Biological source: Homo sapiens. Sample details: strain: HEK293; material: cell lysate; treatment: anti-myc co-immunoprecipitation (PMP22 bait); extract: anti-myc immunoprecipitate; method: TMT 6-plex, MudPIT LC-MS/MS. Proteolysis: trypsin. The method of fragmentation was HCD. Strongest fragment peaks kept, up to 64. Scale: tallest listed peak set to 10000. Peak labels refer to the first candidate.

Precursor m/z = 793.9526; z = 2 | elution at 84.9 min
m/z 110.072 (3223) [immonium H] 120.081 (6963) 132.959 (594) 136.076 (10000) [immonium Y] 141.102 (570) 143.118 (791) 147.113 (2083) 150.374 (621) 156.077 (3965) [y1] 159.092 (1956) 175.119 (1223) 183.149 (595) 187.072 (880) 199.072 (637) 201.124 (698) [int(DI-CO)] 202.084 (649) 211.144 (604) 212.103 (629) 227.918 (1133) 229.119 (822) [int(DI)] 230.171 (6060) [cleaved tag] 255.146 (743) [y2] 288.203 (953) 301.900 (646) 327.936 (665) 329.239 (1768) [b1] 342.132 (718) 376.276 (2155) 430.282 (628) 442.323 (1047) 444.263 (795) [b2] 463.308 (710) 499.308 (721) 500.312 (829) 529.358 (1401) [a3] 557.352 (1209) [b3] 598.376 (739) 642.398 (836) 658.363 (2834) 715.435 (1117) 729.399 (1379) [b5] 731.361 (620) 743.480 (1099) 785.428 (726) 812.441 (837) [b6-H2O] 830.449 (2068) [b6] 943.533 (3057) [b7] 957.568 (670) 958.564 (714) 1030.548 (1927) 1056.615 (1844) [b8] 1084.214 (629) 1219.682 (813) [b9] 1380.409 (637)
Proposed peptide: (tmt)-VDIGDTIIYLVH (confidence 99%)
Modifications: a TMT 6/10/11-plex tag on the N-terminus | Formula: C71[13C]4H120N15[15N]O21 | Mass error: -0.8 ppm | Intensity explained: 49% | Bond coverage: 10 of 11 | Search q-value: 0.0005 | Protein: Leucine--tRNA ligase, cytoplasmic (LARS1, Q9P2J5) | Position in protein: 1165-1176 | Organism: Homo sapiens | Residues the ladder does not order: G4-D5